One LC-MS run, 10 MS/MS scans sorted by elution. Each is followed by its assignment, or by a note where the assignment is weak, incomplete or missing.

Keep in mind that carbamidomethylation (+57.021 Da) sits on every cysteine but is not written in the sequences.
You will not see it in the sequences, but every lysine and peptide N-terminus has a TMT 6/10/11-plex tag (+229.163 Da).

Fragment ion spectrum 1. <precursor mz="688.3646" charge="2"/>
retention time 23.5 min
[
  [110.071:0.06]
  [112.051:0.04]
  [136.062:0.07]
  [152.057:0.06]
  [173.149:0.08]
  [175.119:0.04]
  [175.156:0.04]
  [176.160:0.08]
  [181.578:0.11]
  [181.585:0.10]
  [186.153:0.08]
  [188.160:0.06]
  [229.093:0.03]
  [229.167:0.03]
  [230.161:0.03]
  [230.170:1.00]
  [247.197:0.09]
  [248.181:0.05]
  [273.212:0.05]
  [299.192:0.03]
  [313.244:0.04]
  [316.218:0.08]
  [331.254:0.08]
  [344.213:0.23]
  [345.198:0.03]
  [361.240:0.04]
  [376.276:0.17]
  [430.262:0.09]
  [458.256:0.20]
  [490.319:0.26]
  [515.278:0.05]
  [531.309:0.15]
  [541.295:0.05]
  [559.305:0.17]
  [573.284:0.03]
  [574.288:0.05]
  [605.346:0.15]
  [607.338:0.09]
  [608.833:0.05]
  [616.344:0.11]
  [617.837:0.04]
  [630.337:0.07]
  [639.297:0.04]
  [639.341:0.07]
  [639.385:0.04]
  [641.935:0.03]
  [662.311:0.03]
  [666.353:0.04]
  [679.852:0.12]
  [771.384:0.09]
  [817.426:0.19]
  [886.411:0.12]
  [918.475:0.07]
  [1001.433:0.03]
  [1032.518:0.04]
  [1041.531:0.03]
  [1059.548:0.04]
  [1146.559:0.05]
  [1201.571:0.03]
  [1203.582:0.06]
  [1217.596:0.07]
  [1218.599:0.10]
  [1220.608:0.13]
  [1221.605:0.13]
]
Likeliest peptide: NNTPDDNK 99%
Mass error: +0.1 ppm
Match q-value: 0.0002
Taxon: Plasmodium falciparum
Assignments:
* 230.170 = intact tag
* 316.218 = a1
* 344.213 = b1
* 376.276 = y1
* 430.262 = a2
* 458.256 = b2
* 490.319 = y2
* 531.309 = a3
* 541.295 = b3-18
* 559.305 = b3
* 605.346 = y3
* 679.852 = p-17^2+
* 771.384 = b5
* 817.426 = y5
* 886.411 = b6
* 918.475 = y6
* 1032.518 = y7

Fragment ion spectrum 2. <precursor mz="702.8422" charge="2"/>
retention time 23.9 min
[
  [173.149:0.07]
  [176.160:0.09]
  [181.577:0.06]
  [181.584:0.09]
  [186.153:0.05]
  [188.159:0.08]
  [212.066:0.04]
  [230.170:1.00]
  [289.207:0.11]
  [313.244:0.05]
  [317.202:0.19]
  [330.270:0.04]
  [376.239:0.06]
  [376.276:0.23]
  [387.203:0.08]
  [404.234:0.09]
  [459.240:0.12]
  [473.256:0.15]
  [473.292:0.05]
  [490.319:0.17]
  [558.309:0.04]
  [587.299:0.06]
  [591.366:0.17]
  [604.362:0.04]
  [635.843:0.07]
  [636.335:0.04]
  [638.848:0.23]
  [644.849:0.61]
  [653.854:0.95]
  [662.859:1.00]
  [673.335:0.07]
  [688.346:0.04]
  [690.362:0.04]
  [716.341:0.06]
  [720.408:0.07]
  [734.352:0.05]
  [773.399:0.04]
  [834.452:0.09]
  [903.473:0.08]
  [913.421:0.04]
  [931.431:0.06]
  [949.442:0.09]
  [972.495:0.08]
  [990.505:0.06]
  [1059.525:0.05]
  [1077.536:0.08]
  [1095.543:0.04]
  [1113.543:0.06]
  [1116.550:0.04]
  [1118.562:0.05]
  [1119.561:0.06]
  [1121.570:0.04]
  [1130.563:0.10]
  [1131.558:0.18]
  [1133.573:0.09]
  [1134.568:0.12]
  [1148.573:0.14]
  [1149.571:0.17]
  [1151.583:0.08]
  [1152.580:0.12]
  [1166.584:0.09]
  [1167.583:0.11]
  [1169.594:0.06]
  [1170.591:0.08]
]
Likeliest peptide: SSS[+79.9663]NETNK 99%
Mass error: -0.1 ppm
Taxon: Plasmodium falciparum
Assignments:
* 230.170 = intact tag
* 289.207 = a1
* 317.202 = b1
* 376.239 = a2
* 376.276 = y1
* 404.234 = b2
* 473.256 = b3-98
* 473.292 = y2-17
* 490.319 = y2
* 587.299 = b4-98
* 591.366 = y3
* 653.854 = p-98^2+
* 716.341 = b5-98
* 720.408 = y4
* 834.452 = y5
* 903.473 = y6-98
* 931.431 = b7-98
* 990.505 = y7-98

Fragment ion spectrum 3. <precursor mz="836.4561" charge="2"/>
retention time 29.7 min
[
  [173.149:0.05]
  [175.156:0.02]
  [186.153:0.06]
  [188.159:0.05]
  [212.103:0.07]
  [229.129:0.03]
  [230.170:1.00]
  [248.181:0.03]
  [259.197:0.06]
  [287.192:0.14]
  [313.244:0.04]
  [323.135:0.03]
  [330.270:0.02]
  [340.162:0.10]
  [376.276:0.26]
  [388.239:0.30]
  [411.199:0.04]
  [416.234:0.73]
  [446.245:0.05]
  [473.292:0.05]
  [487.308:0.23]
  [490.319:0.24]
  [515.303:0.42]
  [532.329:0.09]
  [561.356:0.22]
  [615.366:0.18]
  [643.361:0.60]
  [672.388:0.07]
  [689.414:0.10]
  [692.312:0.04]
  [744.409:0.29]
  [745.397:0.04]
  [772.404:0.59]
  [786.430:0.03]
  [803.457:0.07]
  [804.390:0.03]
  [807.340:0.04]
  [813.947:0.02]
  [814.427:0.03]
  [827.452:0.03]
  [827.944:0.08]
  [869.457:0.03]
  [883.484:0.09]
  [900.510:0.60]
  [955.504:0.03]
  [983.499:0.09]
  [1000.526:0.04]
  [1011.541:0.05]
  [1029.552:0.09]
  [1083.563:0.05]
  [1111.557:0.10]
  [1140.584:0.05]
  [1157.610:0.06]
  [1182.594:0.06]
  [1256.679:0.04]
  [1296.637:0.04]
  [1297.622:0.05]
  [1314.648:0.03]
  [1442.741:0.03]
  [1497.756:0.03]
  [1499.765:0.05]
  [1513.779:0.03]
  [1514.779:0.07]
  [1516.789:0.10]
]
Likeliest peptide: GEVQEPNQANK 99%
Mass error: -1.0 ppm
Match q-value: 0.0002
Taxon: Plasmodium falciparum
Assignments:
* 212.103 = int. PN
* 230.170 = intact tag
* 259.197 = a1
* 287.192 = b1
* 340.162 = int. PNQ
* 376.276 = y1
* 388.239 = a2
* 411.199 = int. PNQA
* 416.234 = b2
* 473.292 = y2-17
* 487.308 = a3
* 490.319 = y2
* 515.303 = b3
* 561.356 = y3
* 615.366 = a4
* 643.361 = b4
* 672.388 = y4-17
* 689.414 = y4
* 744.409 = a5
* 772.404 = b5
* 786.430 = y5-17
* 803.457 = y5
* 827.452 = p-18^2+
* 827.944 = p-17^2+
* 869.457 = b6
* 883.484 = y6-17
* 900.510 = y6
* 955.504 = a7
* 983.499 = b7
* 1011.541 = y7-18
* 1029.552 = y7
* 1083.563 = a8
* 1111.557 = b8
* 1140.584 = y8-17
* 1157.610 = y8
* 1182.594 = b9
* 1256.679 = y9
* 1296.637 = b10

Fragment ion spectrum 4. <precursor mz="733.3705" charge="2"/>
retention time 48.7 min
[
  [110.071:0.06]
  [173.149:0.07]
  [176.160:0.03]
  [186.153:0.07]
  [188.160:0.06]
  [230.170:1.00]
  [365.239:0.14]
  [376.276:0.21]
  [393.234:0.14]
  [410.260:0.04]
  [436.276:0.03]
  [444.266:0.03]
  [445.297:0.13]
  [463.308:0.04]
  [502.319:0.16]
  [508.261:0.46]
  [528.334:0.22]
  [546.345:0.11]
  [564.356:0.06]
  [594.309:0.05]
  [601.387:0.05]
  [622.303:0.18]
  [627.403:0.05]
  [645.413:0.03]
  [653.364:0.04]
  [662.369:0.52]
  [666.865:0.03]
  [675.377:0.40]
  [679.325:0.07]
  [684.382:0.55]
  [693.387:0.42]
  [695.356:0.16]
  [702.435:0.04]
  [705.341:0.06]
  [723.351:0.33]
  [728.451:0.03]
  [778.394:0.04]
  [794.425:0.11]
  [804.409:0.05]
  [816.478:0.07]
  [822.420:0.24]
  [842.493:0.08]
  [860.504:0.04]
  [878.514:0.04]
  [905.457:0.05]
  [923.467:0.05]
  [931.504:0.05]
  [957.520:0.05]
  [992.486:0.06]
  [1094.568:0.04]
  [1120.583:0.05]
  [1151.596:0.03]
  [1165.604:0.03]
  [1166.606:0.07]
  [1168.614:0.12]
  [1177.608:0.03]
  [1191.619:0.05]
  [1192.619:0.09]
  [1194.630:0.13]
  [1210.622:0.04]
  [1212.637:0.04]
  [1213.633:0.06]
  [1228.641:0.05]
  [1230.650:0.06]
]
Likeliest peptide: YDNTVTS[+79.9663]K 95%
Mass error: -0.2 ppm
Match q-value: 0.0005
Taxon: Plasmodium falciparum
Assignments:
* 230.170 = intact tag
* 365.239 = a1
* 376.276 = y1
* 393.234 = b1
* 445.297 = y2-98
* 508.261 = b2
* 546.345 = y3-98
* 594.309 = a3
* 622.303 = b3
* 645.413 = y4-98
* 684.382 = p-98^2+
* 695.356 = a4
* 705.341 = b4-18
* 723.351 = b4
* 794.425 = a5
* 804.409 = b5-18
* 822.420 = b5
* 860.504 = y6-98
* 905.457 = b6-18
* 923.467 = b6
* 992.486 = b7-98

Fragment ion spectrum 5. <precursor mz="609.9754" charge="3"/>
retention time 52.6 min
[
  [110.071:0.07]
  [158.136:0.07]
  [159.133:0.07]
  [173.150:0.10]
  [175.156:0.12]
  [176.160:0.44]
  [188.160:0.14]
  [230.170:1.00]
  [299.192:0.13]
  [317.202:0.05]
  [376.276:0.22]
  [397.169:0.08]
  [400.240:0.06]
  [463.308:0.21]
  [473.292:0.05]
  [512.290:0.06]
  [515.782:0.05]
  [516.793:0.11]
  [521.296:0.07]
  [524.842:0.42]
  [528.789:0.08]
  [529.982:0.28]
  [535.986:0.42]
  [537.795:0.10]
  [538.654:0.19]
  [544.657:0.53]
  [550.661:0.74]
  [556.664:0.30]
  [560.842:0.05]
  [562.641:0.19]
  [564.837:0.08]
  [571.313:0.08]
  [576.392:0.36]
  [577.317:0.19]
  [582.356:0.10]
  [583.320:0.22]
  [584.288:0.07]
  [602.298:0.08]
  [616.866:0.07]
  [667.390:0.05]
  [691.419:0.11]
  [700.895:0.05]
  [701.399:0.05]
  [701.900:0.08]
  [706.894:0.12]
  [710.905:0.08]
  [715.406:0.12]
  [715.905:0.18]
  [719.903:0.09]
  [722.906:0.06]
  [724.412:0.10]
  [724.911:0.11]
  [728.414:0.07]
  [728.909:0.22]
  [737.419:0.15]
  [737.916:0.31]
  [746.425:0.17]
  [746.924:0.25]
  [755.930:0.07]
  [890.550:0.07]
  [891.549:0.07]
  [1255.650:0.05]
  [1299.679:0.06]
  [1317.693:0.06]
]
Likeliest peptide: S[+79.9663]TS[+79.9663]DKDLSK 90%; else ST[+79.9663]S[+79.9663]DKDLSK 10%
The fragments leave the site open.
Mass error: +0.4 ppm
Taxon: Plasmodium falciparum
Assignments for the first candidate:
* 230.170 = intact tag
* 376.276 = y1
* 397.169 = b1
* 400.240 = b2-98
* 463.308 = y2
* 524.842 = y5^2+
* 576.392 = y3
* 577.317 = p-98^3+
* 582.356 = y6^2+
* 616.866 = y7-98^2+
* 667.390 = y8-98^2+
* 691.419 = y4

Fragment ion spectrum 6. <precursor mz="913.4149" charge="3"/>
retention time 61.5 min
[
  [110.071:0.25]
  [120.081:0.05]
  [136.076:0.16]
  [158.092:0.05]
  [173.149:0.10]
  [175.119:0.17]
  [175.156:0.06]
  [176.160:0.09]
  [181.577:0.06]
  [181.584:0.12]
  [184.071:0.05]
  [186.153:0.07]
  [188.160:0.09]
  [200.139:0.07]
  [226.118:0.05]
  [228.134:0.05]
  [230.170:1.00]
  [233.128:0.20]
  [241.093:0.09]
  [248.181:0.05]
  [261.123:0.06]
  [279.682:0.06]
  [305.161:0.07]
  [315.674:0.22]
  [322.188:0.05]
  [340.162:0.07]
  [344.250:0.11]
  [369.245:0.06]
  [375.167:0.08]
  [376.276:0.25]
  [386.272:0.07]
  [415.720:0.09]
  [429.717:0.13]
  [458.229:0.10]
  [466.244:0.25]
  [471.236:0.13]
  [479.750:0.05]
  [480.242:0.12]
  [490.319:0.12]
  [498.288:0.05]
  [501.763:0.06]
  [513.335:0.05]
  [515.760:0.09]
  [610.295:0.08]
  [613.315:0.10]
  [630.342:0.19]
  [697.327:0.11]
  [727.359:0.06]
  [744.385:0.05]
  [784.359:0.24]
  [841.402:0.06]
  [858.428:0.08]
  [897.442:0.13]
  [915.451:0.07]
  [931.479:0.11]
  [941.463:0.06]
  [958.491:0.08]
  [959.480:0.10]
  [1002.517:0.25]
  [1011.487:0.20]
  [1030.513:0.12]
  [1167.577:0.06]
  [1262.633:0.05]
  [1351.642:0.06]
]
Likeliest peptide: REDNNTAPY[+79.9663]NSGVNLSSSSNFR 90%; else REDNNTAPYNS[+79.9663]GVNLSSSSNFR 5%
The fragments leave the site open.
Mass error: -2.5 ppm
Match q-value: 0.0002
Taxon: Plasmodium falciparum
Assignments for the first candidate:
* 120.081 = immonium F
* 136.076 = immonium Y
* 158.092 = y1-17
* 175.119 = y1
* 200.139 = int. NL-28
* 228.134 = int. NL
* 230.170 = intact tag
* 305.161 = y2-17
* 315.674 = b3^2+
* 322.188 = y2
* 340.162 = y6-18^2+
* 386.272 = b1
* 429.717 = b5^2+
* 471.236 = b6-18^2+
* 480.242 = b6^2+
* 498.288 = b2-17
* 515.760 = b7^2+
* 610.295 = y5
* 613.315 = b3-17
* 630.342 = b3
* 697.327 = y6
* 727.359 = b4-17
* 744.385 = b4
* 784.359 = y7
* 841.402 = b5-17
* 858.428 = b5
* 897.442 = y8
* 931.479 = a6
* 941.463 = b6-18
* 959.480 = b6
* 1002.517 = a7
* 1011.487 = y9
* 1030.513 = b7
* 1167.577 = y11

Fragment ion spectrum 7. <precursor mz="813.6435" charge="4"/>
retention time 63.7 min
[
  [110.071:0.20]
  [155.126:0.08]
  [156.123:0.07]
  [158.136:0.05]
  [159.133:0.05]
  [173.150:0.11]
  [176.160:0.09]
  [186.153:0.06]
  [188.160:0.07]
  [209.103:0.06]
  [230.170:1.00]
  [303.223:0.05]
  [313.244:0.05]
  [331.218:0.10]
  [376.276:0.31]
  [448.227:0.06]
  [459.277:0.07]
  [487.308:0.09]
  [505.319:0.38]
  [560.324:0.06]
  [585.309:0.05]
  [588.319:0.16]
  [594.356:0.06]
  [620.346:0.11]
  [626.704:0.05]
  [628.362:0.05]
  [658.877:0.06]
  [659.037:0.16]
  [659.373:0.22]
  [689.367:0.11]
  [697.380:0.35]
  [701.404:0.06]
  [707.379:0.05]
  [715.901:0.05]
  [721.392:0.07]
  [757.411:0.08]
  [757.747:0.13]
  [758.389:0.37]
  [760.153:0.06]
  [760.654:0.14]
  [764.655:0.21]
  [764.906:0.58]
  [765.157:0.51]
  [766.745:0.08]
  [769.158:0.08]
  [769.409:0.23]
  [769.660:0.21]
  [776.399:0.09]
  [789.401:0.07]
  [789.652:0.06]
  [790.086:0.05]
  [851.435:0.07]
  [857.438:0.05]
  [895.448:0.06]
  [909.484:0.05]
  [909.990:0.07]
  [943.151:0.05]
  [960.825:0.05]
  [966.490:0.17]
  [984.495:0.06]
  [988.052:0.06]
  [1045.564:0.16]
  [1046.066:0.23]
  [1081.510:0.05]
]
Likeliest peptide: TQELKEEGKEDDAHS[+79.9663]S[+79.9663]DEK 99%
Mass error: -0.2 ppm
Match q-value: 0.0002
Taxon: Plasmodium falciparum
Assignments:
* 110.071 = immonium H
* 230.170 = intact tag
* 303.223 = a1
* 331.218 = b1
* 376.276 = y1
* 459.277 = b2
* 487.308 = y2-18
* 505.319 = y2
* 560.324 = a3
* 588.319 = b3
* 594.356 = b6^2+
* 620.346 = y3
* 658.877 = b7^2+
* 659.037 = b11^3+
* 659.373 = b11^3+ M+1
* 689.367 = y4-98
* 697.380 = b12^3+
* 701.404 = b4
* 766.745 = b14^3+
* 988.052 = b11^2+
* 1045.564 = b12^2+
* 1046.066 = b12^2+ M+1

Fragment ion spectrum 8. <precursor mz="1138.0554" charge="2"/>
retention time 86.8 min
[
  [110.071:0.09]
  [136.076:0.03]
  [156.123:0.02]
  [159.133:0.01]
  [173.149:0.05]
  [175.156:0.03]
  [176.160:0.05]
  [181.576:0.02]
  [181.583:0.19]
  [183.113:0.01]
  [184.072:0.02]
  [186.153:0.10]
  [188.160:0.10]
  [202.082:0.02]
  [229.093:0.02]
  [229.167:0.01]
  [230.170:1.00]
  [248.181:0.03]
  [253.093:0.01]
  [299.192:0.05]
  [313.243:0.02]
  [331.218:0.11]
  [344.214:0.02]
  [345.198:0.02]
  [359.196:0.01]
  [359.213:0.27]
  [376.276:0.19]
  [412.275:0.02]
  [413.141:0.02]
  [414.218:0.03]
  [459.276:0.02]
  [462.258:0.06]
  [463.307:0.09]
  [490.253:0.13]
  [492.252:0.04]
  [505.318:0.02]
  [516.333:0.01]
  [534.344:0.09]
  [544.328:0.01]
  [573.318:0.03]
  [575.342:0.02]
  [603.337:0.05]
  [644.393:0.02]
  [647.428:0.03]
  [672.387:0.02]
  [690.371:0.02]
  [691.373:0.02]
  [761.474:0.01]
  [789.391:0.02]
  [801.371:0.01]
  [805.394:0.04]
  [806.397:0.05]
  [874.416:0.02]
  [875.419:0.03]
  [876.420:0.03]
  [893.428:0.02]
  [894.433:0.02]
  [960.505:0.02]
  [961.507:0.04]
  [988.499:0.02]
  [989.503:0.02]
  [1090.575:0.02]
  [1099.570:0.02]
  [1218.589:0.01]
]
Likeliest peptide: EMLSDS[+79.9663]LNNSNNIASK 60%; else EMLSDSLNNS[+79.9663]NNIASK 40%
The fragments leave the site open.
Taxon: Plasmodium falciparum
Assignments for the first candidate:
* 230.170 = intact tag
* 331.218 = a1
* 359.213 = b1
* 376.276 = y1
* 462.258 = a2
* 463.307 = y2
* 490.253 = b2
* 516.333 = y3-18
* 534.344 = y3
* 575.342 = a3
* 603.337 = b3
* 647.428 = y4
* 690.371 = b4
* 761.474 = y5
* 805.394 = b5
* 874.416 = b6-98
* 893.428 = y14^2+

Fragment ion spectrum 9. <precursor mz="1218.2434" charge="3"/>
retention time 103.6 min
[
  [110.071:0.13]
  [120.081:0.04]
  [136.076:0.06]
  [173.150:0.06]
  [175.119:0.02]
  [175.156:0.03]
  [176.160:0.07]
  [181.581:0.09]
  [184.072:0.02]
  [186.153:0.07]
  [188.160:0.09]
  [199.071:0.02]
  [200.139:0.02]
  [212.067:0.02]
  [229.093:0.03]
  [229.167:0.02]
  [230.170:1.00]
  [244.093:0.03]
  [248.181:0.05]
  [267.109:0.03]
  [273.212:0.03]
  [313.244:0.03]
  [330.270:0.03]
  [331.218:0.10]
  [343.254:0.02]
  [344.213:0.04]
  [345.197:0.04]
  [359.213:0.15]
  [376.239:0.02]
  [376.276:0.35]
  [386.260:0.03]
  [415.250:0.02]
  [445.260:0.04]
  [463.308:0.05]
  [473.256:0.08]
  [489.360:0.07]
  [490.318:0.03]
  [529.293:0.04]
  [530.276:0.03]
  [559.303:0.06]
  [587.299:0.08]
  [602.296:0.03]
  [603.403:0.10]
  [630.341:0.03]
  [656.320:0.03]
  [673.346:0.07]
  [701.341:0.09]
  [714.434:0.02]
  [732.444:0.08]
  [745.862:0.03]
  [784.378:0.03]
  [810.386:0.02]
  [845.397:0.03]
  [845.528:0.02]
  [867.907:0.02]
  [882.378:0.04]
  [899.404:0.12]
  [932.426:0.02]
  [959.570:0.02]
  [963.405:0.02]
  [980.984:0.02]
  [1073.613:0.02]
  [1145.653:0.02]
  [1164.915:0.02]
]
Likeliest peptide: ENNNM[+15.9949]DMS[+79.9663]NEFIKEEEANNIENIK 95%
Mass error: +1.1 ppm
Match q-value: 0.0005
Taxon: Plasmodium falciparum
Assignments:
* 120.081 = immonium F
* 230.170 = intact tag
* 331.218 = a1
* 359.213 = b1
* 376.276 = y1
* 445.260 = a2
* 473.256 = b2
* 489.360 = y2
* 559.303 = a3
* 587.299 = b3
* 603.403 = y3
* 673.346 = a4
* 701.341 = b4
* 714.434 = y4-18
* 732.444 = y4
* 784.378 = b5-64
* 845.528 = y5
* 899.404 = b6-64
* 959.570 = y6
* 963.405 = b6
* 1073.613 = y7

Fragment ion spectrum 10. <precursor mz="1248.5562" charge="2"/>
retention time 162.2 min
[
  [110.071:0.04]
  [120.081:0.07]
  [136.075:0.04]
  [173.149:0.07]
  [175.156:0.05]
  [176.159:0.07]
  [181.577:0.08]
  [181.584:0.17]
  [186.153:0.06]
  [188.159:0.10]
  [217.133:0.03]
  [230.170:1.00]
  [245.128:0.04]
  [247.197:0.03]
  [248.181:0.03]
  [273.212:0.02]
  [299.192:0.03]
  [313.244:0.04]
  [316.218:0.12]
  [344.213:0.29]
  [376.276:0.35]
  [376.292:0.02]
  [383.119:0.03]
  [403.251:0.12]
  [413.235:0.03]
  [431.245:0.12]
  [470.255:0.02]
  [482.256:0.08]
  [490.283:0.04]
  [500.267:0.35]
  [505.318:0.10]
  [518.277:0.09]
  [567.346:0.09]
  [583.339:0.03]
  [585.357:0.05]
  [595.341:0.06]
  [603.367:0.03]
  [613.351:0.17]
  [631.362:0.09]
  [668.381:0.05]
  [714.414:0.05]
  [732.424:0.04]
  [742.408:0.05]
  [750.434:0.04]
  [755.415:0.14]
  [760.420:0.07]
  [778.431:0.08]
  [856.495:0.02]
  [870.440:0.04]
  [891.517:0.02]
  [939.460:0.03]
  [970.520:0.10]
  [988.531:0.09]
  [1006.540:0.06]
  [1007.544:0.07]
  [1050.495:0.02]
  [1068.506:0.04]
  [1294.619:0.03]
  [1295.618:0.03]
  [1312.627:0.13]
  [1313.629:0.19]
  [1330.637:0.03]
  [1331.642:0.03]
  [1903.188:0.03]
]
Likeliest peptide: NSS[+79.9663]LFIDPFES[+79.9663]DSYEK 95%
Mass error: +1.1 ppm
Assignments:
* 120.081 = immonium F
* 136.075 = immonium Y
* 217.133 = int. PF-28
* 230.170 = intact tag
* 245.128 = int. PF
* 316.218 = a1
* 344.213 = b1
* 376.276 = y1
* 403.251 = a2
* 413.235 = b2-18
* 431.245 = b2
* 500.267 = b3-98
* 505.318 = y2
* 613.351 = b4-98
* 668.381 = y3
* 755.415 = y4
* 760.420 = b5-98
* 870.440 = y5
* 939.460 = y6-98
* 988.531 = b7-98
* 1068.506 = b7-18
* 1312.627 = b9-18
* 1313.629 = b9-18 M+1
* 1330.637 = b9
* 1331.642 = b9 M+1

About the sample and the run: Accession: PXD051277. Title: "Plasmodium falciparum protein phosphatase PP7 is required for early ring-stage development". Species: Plasmodium falciparum 3D7. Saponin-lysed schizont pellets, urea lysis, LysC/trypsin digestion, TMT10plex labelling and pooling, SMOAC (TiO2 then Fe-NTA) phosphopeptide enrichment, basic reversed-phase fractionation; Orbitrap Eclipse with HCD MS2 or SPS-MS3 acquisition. The sample: strain: 3D7 DiCre PP7-HA:loxP; material: schizonts (saponin-lysed parasite pellet); medium: RPMI 1640 with Albumax II in human erythrocytes; extract: SMOAC phosphopeptide enrichment, basic reversed-phase fractionation; tmt channels: vehicle (DMSO) vs rapamycin-induced PP7 disruption, 5 each; fraction: fraction 4. Digested with trypsin. Instrument used: Orbitrap Eclipse. Fragmentation used: HCD.